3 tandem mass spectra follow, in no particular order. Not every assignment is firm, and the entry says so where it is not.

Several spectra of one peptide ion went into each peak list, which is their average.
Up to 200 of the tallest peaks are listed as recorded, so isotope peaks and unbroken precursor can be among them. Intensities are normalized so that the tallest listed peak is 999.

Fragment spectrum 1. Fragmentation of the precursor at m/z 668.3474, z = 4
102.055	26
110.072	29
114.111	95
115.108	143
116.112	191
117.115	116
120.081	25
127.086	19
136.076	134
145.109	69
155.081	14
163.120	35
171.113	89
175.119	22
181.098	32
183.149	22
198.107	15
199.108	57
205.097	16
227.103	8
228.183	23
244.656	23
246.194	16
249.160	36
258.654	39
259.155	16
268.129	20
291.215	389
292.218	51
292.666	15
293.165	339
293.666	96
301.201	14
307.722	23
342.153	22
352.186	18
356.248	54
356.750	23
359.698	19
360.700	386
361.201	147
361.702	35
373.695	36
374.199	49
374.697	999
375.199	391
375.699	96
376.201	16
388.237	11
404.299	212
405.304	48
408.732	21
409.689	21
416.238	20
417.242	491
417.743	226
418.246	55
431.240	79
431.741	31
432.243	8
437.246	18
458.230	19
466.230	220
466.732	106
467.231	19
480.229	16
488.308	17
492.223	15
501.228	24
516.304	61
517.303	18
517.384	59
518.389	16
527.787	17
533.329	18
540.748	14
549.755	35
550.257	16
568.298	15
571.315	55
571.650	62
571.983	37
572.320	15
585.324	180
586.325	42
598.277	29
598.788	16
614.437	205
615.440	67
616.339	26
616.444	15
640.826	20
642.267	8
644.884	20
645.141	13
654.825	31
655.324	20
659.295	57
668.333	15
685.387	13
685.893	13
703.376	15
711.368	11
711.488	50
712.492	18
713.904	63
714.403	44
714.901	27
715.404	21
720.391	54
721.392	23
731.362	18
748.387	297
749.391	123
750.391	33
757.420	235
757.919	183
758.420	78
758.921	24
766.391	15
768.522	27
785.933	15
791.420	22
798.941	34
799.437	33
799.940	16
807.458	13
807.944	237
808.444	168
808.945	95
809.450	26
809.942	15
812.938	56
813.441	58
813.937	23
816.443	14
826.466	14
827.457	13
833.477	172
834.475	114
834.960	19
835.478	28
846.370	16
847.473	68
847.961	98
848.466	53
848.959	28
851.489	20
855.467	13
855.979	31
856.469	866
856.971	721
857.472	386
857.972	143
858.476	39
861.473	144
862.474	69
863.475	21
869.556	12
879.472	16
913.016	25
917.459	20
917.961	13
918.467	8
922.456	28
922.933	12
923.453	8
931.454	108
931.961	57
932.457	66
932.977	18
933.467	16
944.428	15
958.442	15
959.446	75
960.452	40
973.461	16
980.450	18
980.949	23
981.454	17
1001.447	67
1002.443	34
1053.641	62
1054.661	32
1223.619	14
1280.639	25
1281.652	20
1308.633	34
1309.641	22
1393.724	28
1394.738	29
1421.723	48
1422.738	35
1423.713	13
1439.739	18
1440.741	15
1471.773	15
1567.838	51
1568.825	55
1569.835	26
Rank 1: [+144.1021]-RSQS[+79.9663]YIPTSGC[+57.0215]RPSTGPPLIK[+144.1021] (98%)
Explained intensity: 70%
Interpreted peaks: b5-H3PO4 2+ = 374.697, y15 2+ = 856.469, y15 2+ isotope = 856.971, b5-H3PO4 2+ isotope = 375.199, y1 = 291.215, y15 2+ 2nd isotope = 857.472, b4-H3PO4 2+ = 293.165, b5-H3PO4 = 748.387, y14 2+ = 807.944, y13 2+ = 757.420, y2 = 404.299, y4 = 614.437, reporter ion = 116.112, y13 2+ isotope = 757.919, b4-H3PO4 = 585.324, y14 2+ isotope = 808.444, b6-H3PO4 = 861.473, y15 2+ 3rd isotope = 857.972, reporter ion = 115.108, immonium Y = 136.076, b5-H3PO4 isotope = 749.391, reporter ion = 117.115, b16-H3PO4 2+ = 931.454, y15-NH3 2+ = 847.961, b4-H3PO4 2+ isotope = 293.666, b5-H3PO4 2+ 2nd isotope = 375.699, reporter ion = 114.111, y14 2+ 2nd isotope = 808.945, int. PT-CO = 171.113, b6-H3PO4 2+ = 431.240, y13 2+ 2nd isotope = 758.420, b6 = 959.446, whole tag = 145.109, b6-H3PO4 isotope = 862.474, y4 isotope = 615.440, b16-H3PO4 2+ 2nd isotope = 932.457, y12 2+ = 713.904, y15 3+ isotope = 571.650, y9 = 1053.641, b3 = 516.304, y3 = 517.384, int. PT = 199.108, int. PTSGC[+57.0215]R = 659.295, b16-H3PO4 2+ isotope = 931.961, y15 3+ = 571.315, y5 2+ = 356.248, y15-NH3 2+ isotope = 848.466, y1 isotope = 292.218, y5 = 711.488, y2 isotope = 405.304, y12 2+ isotope = 714.403, b4-H3PO4 isotope = 586.325, b6 isotope = 960.452, b3 2+ = 258.654, y15 3+ 2nd isotope = 571.983, y14-H2O 2+ = 798.941, y14-H2O 2+ isotope = 799.437, b5-H3PO4 2nd isotope = 750.391, y9 isotope = 1054.661, int. PT-H2O = 181.098, b6-H3PO4 2+ isotope = 431.741, y15-NH3 2+ 2nd isotope = 848.959, y12 2+ 2nd isotope = 714.901, y14 2+ 3rd isotope = 809.450, y16 2+ = 913.016, int. C[+57.0215]RPS = 501.228, y13 2+ 3rd isotope = 758.921, b16 2+ isotope = 980.949, y5 2+ isotope = 356.750, y4 2+ = 307.722, b4 2+ = 342.153, y12 2+ 3rd isotope = 715.404, b6-H3PO4 2nd isotope = 863.475, int. GP-CO = 127.086, b16 2+ = 980.450, y5 isotope = 712.492, b3 isotope = 517.303, b16 2+ 2nd isotope = 981.454, a3 = 488.308, b6 2+ = 480.229, b3 2+ isotope = 259.155, b5 = 846.370, y3 isotope = 518.389, b5-H3PO4 2+ 3rd isotope = 376.201, y14-H2O 2+ 2nd isotope = 799.940, y15 3+ 3rd isotope = 572.320, y4 2nd isotope = 616.444, int. GP = 155.081, y11 2+ isotope = 685.893, y11 2+ = 685.387, y7 = 869.556, b6-H3PO4 2+ 2nd isotope = 432.243

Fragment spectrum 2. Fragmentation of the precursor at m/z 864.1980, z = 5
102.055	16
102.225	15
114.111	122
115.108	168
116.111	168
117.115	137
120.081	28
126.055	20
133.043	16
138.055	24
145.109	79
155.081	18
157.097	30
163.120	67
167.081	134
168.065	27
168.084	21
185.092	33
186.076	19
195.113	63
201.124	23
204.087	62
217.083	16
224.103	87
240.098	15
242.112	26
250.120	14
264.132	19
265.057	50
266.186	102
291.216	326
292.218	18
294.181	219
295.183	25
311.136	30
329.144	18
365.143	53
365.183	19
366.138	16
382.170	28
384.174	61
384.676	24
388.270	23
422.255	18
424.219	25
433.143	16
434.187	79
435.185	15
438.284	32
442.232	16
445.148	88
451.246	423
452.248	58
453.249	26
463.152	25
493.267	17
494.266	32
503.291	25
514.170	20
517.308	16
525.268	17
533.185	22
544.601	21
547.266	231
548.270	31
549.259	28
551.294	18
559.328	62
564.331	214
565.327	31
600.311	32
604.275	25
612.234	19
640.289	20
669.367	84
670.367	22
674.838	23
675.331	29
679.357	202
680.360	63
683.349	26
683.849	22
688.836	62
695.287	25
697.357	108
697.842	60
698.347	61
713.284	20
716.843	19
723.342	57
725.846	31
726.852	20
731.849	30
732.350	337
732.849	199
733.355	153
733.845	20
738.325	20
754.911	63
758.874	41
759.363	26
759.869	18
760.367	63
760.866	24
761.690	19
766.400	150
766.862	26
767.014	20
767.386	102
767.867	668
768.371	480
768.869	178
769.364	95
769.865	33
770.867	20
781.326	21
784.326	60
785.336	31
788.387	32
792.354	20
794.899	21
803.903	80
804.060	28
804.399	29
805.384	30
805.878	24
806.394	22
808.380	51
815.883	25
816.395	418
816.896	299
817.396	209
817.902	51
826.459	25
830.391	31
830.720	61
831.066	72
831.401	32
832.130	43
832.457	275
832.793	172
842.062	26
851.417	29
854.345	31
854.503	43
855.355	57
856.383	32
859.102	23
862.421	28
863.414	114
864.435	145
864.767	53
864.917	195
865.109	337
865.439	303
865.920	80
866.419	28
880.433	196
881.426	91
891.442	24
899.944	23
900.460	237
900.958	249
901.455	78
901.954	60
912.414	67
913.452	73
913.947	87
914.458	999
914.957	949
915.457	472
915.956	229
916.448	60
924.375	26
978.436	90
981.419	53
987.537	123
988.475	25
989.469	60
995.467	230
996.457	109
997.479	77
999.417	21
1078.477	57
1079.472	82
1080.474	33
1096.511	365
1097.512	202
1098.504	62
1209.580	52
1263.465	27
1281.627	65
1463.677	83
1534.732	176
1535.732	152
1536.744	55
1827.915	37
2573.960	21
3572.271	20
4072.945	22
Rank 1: [+144.1021]-C[+57.0215]ELPSSK[+144.1021]EEDAPPVPS[+79.9663]PTSC[+57.0215]TAASGPSLTDNSDIC[+57.0215]K[+144.1021] (70%); [+144.1021]-C[+57.0215]ELPSSK[+144.1021]EEDAPPVPSPTSC[+57.0215]TAAS[+79.9663]GPSLTDNSDIC[+57.0215]K[+144.1021] (10%); [+144.1021]-C[+57.0215]ELPSSK[+144.1021]EEDAPPVPSPTS[+79.9663]C[+57.0215]TAASGPSLTDNSDIC[+57.0215]K[+144.1021] (5%)
Interpreted peaks (first sequence): b14 2+ = 914.458, b14 2+ isotope = 914.957, b11 2+ = 767.867, b11 2+ isotope = 768.371, b14 2+ 2nd isotope = 915.457, y2 = 451.246, b12 2+ = 816.395, y8 = 1096.511, b10 2+ = 732.350, y1 = 291.216, b12 2+ isotope = 816.896, b3 = 547.266, y7 = 995.467, b14 2+ 3rd isotope = 915.956, int. PPV = 294.181, y3 = 564.331, b12 2+ 2nd isotope = 817.396, y4 = 679.357, y8 isotope = 1097.512, b10 2+ isotope = 732.849, y6 = 880.433, b11 2+ 2nd isotope = 768.869, b11 = 1534.732, reporter ion = 115.108, reporter ion = 116.111, b10 2+ 2nd isotope = 733.355, b11 isotope = 1535.732, y5 = 766.400, reporter ion = 117.115, int. PS-H2O = 167.081, reporter ion = 114.111, y7 isotope = 996.457, b11 2+ 3rd isotope = 769.364, y6 isotope = 881.426, y7-NH3 = 978.436, int. SGP-H2O = 224.103, b10 = 1463.677, y8-NH3 = 1079.472, whole tag = 145.109, b2 = 434.187, b16-H3PO4 2+ = 997.479, int. PP = 195.113, y13-H2O 2+ = 760.367, y4 isotope = 680.360, y8 2nd isotope = 1098.504, y11-NH3 2+ = 688.836, y2 isotope = 452.248, b10-H2O 2+ = 723.342, b11 2nd isotope = 1536.744, y9 = 1209.580, b12 2+ 3rd isotope = 817.902, int. PS[+79.9663] = 265.057, b11-H2O 2+ = 758.874, b14 = 1827.915, int. PS = 185.092, y8-NH3 isotope = 1080.474, y3 isotope = 565.327, b3 isotope = 548.270, y12 2+ = 725.846, int. PS-CO = 157.097, b9 2+ isotope = 675.331, y6-H2O = 862.421, y2 2nd isotope = 453.249, b11-NH3 2+ = 759.363, int. SGP = 242.112, int. PPV isotope = 295.183, y13-H2O 2+ isotope = 760.866, b9 2+ = 674.838, int. SL = 201.124, int. PS-H2O isotope = 168.084, b10 2+ 3rd isotope = 733.845, y12-H2O 2+ = 716.843, int. GP = 155.081, y1 isotope = 292.218, int. SGPS = 329.144, b11-NH3 2+ isotope = 759.869, immonium C(cam) = 133.043, immonium E = 102.055, int. TD = 217.083, b2 isotope = 435.185

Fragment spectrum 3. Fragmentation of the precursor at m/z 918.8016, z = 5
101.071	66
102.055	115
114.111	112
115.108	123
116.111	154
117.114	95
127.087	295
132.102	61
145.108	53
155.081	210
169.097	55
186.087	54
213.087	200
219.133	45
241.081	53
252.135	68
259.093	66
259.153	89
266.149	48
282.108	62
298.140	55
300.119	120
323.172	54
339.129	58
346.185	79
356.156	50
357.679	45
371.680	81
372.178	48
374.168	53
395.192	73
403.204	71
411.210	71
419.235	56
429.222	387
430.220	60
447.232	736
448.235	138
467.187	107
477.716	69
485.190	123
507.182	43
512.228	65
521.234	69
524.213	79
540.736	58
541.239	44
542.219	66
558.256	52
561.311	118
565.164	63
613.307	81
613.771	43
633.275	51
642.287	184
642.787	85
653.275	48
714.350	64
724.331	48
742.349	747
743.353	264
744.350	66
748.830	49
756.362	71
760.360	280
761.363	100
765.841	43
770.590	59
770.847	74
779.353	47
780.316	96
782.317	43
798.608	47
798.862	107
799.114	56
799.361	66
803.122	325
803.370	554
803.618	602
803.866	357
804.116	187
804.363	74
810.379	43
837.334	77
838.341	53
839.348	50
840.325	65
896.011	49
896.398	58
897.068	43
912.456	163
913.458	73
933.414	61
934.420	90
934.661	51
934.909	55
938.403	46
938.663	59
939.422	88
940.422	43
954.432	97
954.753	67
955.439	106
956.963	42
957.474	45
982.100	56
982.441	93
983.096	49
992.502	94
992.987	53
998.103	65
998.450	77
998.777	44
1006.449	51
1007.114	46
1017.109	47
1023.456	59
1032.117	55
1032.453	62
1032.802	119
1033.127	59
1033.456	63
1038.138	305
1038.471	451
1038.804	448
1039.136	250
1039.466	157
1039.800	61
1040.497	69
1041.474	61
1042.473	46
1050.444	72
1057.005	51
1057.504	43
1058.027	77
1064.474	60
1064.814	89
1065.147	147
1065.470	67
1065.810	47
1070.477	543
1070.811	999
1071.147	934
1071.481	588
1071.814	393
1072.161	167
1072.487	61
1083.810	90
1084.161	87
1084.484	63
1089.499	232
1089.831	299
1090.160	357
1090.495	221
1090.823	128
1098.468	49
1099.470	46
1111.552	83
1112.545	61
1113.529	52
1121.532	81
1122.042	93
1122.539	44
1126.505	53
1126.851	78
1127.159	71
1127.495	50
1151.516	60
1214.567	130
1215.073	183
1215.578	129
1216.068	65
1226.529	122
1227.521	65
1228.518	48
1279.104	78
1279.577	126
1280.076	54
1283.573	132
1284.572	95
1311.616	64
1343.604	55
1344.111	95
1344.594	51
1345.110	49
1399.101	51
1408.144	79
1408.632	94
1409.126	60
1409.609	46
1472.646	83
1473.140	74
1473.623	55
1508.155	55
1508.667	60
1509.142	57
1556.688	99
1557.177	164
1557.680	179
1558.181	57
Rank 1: [+144.1021]-NSTPS[+79.9663]EPDSGQGPPAEEEEGEEEAAK[+144.1021]EEAEAQGVRDHESL (90%); [+144.1021]-NST[+79.9663]PSEPDSGQGPPAEEEEGEEEAAK[+144.1021]EEAEAQGVRDHESL (10%)
Explained intensity: 62%
Interpreted peaks (first sequence): y28 3+ isotope = 1070.811, y28 3+ 2nd isotope = 1071.147, b6-H3PO4 = 742.349, b3 = 447.232, y28 3+ 3rd isotope = 1071.481, y28 3+ = 1070.477, y27 3+ isotope = 1038.471, y27 3+ 2nd isotope = 1038.804, b3-H2O = 429.222, y29 3+ 2nd isotope = 1090.160, y27 3+ = 1038.138, y29 3+ isotope = 1089.831, int. GP-CO = 127.087, b6-H3PO4 isotope = 743.353, y27 3+ 3rd isotope = 1039.136, y29 3+ = 1089.499, y29 3+ 3rd isotope = 1090.495, int. GP = 155.081, int. PD = 213.087, y21 2+ isotope = 1215.073, y27 2+ 2nd isotope = 1557.680, y27 2+ isotope = 1557.177, y8 = 912.456, reporter ion = 116.111, b3 isotope = 448.235, b12-H3PO4 = 1283.573, y21 2+ = 1214.567, y21 2+ 2nd isotope = 1215.578, reporter ion = 115.108, b11-H3PO4 = 1226.529, int. PDS = 300.119, immonium E = 102.055, reporter ion = 114.111, b8-H3PO4 isotope = 955.439, y27 2+ = 1556.688, b8-H3PO4 = 954.432, y23 2+ isotope = 1344.111, reporter ion = 117.114, b12-H3PO4 isotope = 1284.572, y24 2+ isotope = 1408.632, y17 2+ = 992.502, y25 3+ isotope = 982.441, y19 2+ isotope = 1122.042, b1 = 259.153, y10 = 1111.552, y25 2+ = 1472.646, b5-H3PO4 = 613.307, y19 2+ = 1121.532, y24 2+ = 1408.144, b2 = 346.185, y22 2+ = 1279.104, y25 2+ isotope = 1473.140, y8 isotope = 913.458, int. PPAE = 395.192, y6 = 756.362, y9 = 1040.497, int. GPP = 252.135, b6-H3PO4 2nd isotope = 744.350, immonium Q = 101.071, int. PDSGQG = 542.219, int. EE = 259.093, b6 = 840.325, y21 2+ 3rd isotope = 1216.068, b11-H3PO4 isotope = 1227.521, y12 = 1311.616, int. PDS-H2O = 282.108, b9-H3PO4 = 1041.474, y1 = 132.102, y10 isotope = 1112.545, b3-H2O isotope = 430.220, y24 2+ 2nd isotope = 1409.126, y26 2+ isotope = 1508.667, y9-NH3 = 1023.456, y27 2+ 3rd isotope = 1558.181, a3 = 419.235, y25 3+ = 982.100, int. PAE = 298.140, int. PA = 169.097, y26 2+ = 1508.155, y23 2+ = 1343.604, y25 2+ 2nd isotope = 1473.623, int. GPPA = 323.172, int. GQ = 186.087, y17 2+ isotope = 992.987, whole tag = 145.108, int. EE-H2O = 241.081, y23 2+ 2nd isotope = 1344.594, y24-H2O 2+ = 1399.101, y18 2+ = 1057.005, b10-H3PO4 = 1098.468, y23 2+ 3rd isotope = 1345.110, int. PPA = 266.149, b11-H3PO4 2nd isotope = 1228.518, int. PPAEEE = 653.275, b9-H3PO4 isotope = 1042.473, b10-H3PO4 isotope = 1099.470, y24 2+ 3rd isotope = 1409.609, y2 = 219.133, y16 2+ isotope = 957.474, y19 2+ 2nd isotope = 1122.539, y18 2+ isotope = 1057.504, y16 2+ = 956.963

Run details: The biological source of the sample is Mus musculus. Fragmentation | HCD.